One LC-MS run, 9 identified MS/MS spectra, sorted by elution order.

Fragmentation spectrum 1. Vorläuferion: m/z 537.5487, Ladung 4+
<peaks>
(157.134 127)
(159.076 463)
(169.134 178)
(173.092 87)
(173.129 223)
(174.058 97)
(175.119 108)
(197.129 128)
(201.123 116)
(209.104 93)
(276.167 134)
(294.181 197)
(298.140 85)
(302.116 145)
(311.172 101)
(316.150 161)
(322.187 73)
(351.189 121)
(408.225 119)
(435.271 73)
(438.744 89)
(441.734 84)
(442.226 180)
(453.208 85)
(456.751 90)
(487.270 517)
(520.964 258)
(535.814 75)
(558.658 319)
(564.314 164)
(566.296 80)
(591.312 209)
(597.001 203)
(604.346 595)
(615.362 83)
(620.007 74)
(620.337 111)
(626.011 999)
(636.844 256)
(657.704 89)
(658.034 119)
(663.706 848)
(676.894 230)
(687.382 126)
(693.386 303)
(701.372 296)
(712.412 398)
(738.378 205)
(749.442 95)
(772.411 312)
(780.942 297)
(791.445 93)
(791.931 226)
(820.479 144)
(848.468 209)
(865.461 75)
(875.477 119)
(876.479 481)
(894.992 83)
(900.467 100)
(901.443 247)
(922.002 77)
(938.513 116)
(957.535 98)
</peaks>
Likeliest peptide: SALSDLHAHKLRVDPVNFK [confident]
Formula: C96H155N29O27 | Neutral mass: 2146.166 Da
Ion assignments: {"b2": 159.076, "internal-PV-28": 169.134, "internal-LS-28": 173.129, "internal-PV": 197.129, "internal-LS": 201.123, "internal-HA": 209.104, "y2": 294.181, "internal-LSD-18": 298.140, "internal-PVN": 311.172, "internal-LSD": 316.150, "internal-LHA": 322.187, "y3": 408.225, "internal-SDLH": 453.208, "y13(3+)": 520.964, "y14(3+)": 558.658, "y15(3+)": 597.001, "y5": 604.346, "y16(3+)": 626.011, "y17(3+)": 663.706, "y11(2+)": 676.894, "y18(3+)": 687.382, "y12(2+)": 712.412, "y13(2+)": 780.942, "y15(2+)": 894.992, "y16(2+)": 938.513}

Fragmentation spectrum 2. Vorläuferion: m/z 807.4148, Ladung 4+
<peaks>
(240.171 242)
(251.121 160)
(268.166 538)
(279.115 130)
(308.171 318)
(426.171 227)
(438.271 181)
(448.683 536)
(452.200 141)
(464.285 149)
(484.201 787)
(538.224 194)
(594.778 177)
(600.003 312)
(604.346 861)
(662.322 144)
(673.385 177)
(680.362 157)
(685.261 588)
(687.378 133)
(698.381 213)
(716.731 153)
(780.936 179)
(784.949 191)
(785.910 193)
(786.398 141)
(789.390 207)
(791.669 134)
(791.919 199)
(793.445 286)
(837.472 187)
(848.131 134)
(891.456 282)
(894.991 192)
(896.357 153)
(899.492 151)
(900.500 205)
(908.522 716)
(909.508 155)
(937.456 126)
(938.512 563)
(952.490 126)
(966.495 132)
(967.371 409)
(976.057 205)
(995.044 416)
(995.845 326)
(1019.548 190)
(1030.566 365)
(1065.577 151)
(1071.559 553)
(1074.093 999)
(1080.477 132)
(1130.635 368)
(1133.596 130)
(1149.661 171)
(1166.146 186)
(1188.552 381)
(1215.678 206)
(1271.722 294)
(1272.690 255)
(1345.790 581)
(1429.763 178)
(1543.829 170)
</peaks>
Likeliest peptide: AHVDDM[Oxidation]PNALSALSDLHAHKLRVDPVNFK [probable]
Formula: C141H224N42O43S | Neutral mass: 3225.630 Da
Ion assignments: {"b3": 308.171, "b8(2+)": 448.683, "b9(2+)": 484.201, "b5": 538.224, "y5": 604.346, "b6": 685.261, "y18(3+)": 687.378, "y13(2+)": 780.936, "y14(2+)": 837.472, "y23(3+)": 848.131, "y15(2+)": 894.991, "b8": 896.357, "y16(2+)": 938.512, "y17(2+)": 995.044, "y18(2+)": 1030.566, "y19-17(2+)": 1065.577, "y19(2+)": 1074.093, "b10": 1080.477, "y20(2+)": 1130.635, "y21(2+)": 1166.146, "y23(2+)": 1271.722, "y13-17": 1543.829}

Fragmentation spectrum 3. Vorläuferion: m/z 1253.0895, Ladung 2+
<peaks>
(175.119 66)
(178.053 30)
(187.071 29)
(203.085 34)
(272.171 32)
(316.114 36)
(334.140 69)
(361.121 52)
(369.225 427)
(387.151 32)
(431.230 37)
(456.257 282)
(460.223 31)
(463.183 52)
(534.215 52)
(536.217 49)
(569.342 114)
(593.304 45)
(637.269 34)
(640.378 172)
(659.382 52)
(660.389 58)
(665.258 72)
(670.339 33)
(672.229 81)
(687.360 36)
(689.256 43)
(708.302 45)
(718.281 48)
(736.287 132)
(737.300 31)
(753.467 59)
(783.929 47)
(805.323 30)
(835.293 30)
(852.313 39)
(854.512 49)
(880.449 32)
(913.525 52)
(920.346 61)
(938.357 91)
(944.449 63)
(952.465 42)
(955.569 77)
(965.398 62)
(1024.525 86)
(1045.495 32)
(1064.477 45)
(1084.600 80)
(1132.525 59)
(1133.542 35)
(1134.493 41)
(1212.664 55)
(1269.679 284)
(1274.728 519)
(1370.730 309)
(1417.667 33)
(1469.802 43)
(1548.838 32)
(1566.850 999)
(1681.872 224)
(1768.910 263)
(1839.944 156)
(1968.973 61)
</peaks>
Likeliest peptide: AMFGEEASDPVTGQETTLALSPPR via the M+1 peak [probable]
Formula: C107H170N28O39S | Neutral mass: 2504.164 Da (M+1 peak)
Ion assignments: {"y1": 175.119, "internal-GE": 187.071, "b2": 203.085, "y2": 272.171, "internal-GEE": 316.114, "internal-FGE": 334.140, "y3": 369.225, "internal-GEEA": 387.151, "y4": 456.257, "internal-FGEE": 463.183, "b5": 536.217, "y5": 569.342, "a6": 637.269, "y6": 640.378, "b6": 665.258, "b7-18": 718.281, "y7": 753.467, "y15(2+)": 783.929, "b8-18": 805.323, "y8": 854.512, "b9-18": 920.346, "b9": 938.357, "y9": 955.569, "y10": 1084.600, "y11": 1212.664, "y12": 1269.679, "y13": 1370.730, "y14": 1469.802, "y15-18": 1548.838, "y15": 1566.850, "y16": 1681.872, "y17": 1768.910, "y18": 1839.944, "y19": 1968.973}

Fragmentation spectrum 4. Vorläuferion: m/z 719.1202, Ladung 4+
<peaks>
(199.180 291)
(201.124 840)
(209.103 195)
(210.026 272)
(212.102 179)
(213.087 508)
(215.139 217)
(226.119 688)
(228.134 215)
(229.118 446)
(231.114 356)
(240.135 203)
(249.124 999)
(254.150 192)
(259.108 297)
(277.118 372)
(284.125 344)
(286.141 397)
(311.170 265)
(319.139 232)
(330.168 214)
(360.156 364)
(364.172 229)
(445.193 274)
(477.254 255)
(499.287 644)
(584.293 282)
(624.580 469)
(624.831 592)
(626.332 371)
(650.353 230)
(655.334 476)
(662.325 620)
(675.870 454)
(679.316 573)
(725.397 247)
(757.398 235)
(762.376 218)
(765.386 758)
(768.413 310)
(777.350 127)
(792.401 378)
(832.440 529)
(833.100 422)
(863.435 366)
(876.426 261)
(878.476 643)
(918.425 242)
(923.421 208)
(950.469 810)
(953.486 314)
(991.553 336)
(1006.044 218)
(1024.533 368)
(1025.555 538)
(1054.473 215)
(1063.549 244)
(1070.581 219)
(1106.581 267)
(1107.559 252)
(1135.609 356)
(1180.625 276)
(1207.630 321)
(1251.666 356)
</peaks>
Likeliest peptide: EFTPQMQAAYQKVVAGVANALAHKYH via the M+1 peak [probable]
Formula: C130H198N36O36S | Neutral mass: 2872.452 Da (M+1 peak)
Ion assignments: {"internal-VAG": 228.134, "a2": 249.124, "b2-18": 259.108, "b2": 277.118, "y2": 319.139, "b3-18": 360.156, "y8(2+)": 477.254, "y4": 584.293, "y23(4+)": 624.580, "y23(4+) M+1": 624.831, "y12(2+)": 626.332, "y5": 655.334, "y13(2+)": 675.870, "y14(2+)": 725.397, "y21(3+)": 757.398, "y6": 768.413, "y23(3+)": 832.440, "y8": 953.486, "y19(2+)": 1006.044, "y9": 1024.533, "y10-17": 1106.581, "y21(2+)": 1135.609, "y11": 1180.625, "y12": 1251.666}

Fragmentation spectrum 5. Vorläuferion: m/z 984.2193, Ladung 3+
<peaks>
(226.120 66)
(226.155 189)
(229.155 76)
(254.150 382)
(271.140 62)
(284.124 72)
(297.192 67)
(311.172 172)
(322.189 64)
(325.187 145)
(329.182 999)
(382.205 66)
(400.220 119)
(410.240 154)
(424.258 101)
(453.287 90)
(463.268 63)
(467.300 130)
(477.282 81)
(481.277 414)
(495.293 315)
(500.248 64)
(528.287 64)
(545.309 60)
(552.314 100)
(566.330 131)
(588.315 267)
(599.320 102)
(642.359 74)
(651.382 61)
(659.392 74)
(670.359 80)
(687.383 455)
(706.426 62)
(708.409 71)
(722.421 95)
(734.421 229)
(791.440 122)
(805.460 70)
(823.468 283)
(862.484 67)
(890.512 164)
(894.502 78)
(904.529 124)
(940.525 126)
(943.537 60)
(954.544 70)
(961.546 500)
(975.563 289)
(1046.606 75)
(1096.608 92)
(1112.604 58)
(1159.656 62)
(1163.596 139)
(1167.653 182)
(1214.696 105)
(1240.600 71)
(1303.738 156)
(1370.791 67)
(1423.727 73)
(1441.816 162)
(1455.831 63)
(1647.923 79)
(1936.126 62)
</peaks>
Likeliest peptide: AAQFGLVPGVGVAPGVGVAPGVGVAPGVGLAPGVG [probable]
Formula: C136H220N36O37 | Neutral mass: 2949.636 Da
Ion assignments: {"internal-APG": 226.120, "internal-VPG": 254.150, "b3": 271.140, "y4-18": 311.172, "internal-GVAP": 325.187, "y4": 329.182, "y5": 400.220, "internal-PGVGV": 410.240, "internal-PGVGL": 424.258, "internal-PGVGVA": 481.277, "internal-PGVGLA": 495.293, "b6": 588.315, "a7": 659.392, "b7-17": 670.359, "b7": 687.383, "y10": 823.468, "y11": 894.502, "b10": 940.525, "b12": 1096.608, "b13": 1167.653, "y16": 1303.738, "b19": 1647.923}

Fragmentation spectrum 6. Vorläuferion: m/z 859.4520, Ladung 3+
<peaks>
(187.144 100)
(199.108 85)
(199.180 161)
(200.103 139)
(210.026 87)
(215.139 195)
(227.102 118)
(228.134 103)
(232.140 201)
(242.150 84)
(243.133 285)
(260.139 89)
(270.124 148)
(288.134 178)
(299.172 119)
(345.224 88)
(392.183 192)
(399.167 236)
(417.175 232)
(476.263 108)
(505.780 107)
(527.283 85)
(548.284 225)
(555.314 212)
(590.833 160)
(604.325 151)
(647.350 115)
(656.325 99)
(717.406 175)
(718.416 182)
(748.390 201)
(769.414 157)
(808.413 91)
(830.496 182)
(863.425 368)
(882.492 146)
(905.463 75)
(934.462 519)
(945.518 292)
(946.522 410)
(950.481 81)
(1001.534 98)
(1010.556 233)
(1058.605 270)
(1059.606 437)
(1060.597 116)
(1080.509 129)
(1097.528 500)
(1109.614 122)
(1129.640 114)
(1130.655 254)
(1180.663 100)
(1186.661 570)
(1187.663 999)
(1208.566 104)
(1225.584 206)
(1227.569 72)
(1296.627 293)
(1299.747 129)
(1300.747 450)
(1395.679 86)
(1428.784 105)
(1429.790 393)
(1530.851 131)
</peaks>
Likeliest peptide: [Carbamyl]-YSPEKGRWTELGALDILQMLGR [probable]
Formula: C114H182N32O34S | Neutral mass: 2575.334 Da
Ion assignments: {"y2": 232.140, "y3": 345.224, "y4": 476.263, "y5": 604.325, "y6": 717.406, "y7": 830.496, "y8": 945.518, "y9": 1058.605, "y10": 1129.640, "y11": 1186.661, "y12": 1299.747, "y13": 1428.784}

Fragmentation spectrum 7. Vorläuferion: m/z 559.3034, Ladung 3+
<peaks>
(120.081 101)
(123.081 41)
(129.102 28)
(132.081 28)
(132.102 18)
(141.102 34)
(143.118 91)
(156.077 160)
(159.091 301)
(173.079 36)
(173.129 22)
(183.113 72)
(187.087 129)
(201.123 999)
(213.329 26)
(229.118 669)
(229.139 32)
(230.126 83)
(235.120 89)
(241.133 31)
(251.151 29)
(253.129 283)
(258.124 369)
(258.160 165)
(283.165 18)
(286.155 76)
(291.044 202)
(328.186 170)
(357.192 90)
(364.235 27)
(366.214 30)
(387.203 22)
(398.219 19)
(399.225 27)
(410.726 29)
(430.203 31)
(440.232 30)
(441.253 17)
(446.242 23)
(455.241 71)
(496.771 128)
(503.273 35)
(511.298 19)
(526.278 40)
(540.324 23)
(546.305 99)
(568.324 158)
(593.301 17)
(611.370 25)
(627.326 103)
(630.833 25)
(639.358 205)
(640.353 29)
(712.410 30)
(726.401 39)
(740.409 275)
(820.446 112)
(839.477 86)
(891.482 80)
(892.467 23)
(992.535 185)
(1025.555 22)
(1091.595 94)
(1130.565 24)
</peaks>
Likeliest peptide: DLVAWVTAGFLHIPH [confident]
Formula: C81H118N20O19 | Neutral mass: 1674.888 Da
Ion assignments: {"Imm-F": 120.081, "y1": 156.077, "Imm-W": 159.091, "a2": 201.123, "b2": 229.118, "y2-18": 235.120, "internal-LH": 251.151, "y2": 253.129, "internal-AW": 258.124, "internal-WV-28": 258.160, "internal-WV": 286.155, "b3": 328.186, "internal-VAW": 357.192, "internal-LHI": 364.235, "y3": 366.214, "internal-WVT": 387.203, "internal-FLH": 398.219, "b4": 399.225, "y7(2+)": 410.726, "y8(2+)": 446.242, "internal-GFLH": 455.241, "y9(2+)": 496.771, "y4": 503.273, "y10(2+)": 546.305, "y7": 820.446, "y8": 891.482, "y9": 992.535, "y10": 1091.595}

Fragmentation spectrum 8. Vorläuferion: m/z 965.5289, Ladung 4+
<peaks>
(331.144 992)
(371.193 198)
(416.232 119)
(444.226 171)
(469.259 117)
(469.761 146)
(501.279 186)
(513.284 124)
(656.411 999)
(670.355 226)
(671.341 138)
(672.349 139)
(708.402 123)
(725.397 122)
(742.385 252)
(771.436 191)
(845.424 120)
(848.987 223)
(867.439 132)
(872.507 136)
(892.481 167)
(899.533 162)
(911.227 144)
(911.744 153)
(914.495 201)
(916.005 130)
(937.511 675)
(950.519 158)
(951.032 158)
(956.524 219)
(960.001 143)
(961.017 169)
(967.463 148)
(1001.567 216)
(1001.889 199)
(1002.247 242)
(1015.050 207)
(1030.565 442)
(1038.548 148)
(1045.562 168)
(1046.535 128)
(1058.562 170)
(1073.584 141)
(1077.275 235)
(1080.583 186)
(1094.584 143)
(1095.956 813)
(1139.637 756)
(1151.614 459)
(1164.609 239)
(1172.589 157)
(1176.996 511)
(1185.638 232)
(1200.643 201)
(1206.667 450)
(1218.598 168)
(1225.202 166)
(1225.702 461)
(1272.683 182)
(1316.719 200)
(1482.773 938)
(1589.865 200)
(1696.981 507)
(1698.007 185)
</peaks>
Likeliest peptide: GC[Carbamidomethyl]ILEGPEPSQLKPLVIQAMPTLIELMKDPSVVVR via the M+1 peak [probable]
Formula: C172H293N43O50S3 | Neutral mass: 3858.086 Da (M+1 peak)
Ion assignments: {"b3": 331.144, "a4": 416.232, "b4": 444.226, "y6": 656.411, "y7": 771.436, "y15(2+)": 848.987, "y8": 899.533, "y16(2+)": 914.495, "precursor-17(4+)": 961.017, "y27(3+)": 1001.567, "y9": 1030.565, "y30(3+)": 1095.956, "y22(2+)": 1225.202, "y22(2+) M+1": 1225.702, "y11": 1272.683, "y15": 1696.981}

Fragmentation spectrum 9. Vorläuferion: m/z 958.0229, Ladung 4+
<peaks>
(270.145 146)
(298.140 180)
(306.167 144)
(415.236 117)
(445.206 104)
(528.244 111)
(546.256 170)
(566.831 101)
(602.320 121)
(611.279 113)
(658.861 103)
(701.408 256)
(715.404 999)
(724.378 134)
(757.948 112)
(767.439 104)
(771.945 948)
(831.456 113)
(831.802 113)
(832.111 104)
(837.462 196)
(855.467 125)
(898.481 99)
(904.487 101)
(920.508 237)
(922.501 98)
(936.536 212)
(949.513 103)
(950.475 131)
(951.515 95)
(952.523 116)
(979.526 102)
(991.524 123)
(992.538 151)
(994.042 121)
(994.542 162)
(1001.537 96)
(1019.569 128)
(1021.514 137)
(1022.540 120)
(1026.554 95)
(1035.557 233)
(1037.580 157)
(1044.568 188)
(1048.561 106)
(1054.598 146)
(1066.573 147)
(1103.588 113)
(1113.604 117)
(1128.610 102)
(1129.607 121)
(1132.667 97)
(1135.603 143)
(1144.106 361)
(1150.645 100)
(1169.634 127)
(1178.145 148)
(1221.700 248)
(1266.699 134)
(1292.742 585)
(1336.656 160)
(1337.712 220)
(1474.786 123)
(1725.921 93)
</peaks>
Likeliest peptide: LLSHC[Carbamidomethyl]LLVTLAAHLPAEFTPAVHASLDKFLASVSTV [confident]
Formula: C176H282N44O49S | Neutral mass: 3828.062 Da
Ion assignments: {"internal-TPA": 270.145, "internal-PAE": 298.140, "y3": 306.167, "internal-PAEF": 445.206, "internal-PAEFT": 546.256, "b10-18(2+)": 566.831, "b13(2+)": 715.404, "b6": 724.378, "b14(2+)": 771.945, "b23(3+)": 831.456, "b7": 837.462, "b17(2+)": 920.508, "b8": 936.536, "b18(2+)": 994.042, "b18(2+) M+1": 994.542, "b9-18": 1019.569, "b19-18(2+)": 1035.557, "b9": 1037.580, "b19(2+)": 1044.568, "y10-18": 1048.561, "y10": 1066.573, "b21(2+)": 1128.610, "b10-18": 1132.667, "y22-17(2+)": 1135.603, "y22(2+)": 1144.106, "b10": 1150.645, "b22(2+)": 1178.145, "b11": 1221.700, "y12": 1266.699, "b12": 1292.742, "y13": 1337.712, "y14": 1474.786}

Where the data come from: Source species: Homo sapiens. Sample conditions: material: lung tissue; clinical group: adjacent non-malignant lung tissue; method: nanoLC-MS/MS, Q Exactive Plus, data-dependent, label-free. The fragments were produced by HCD.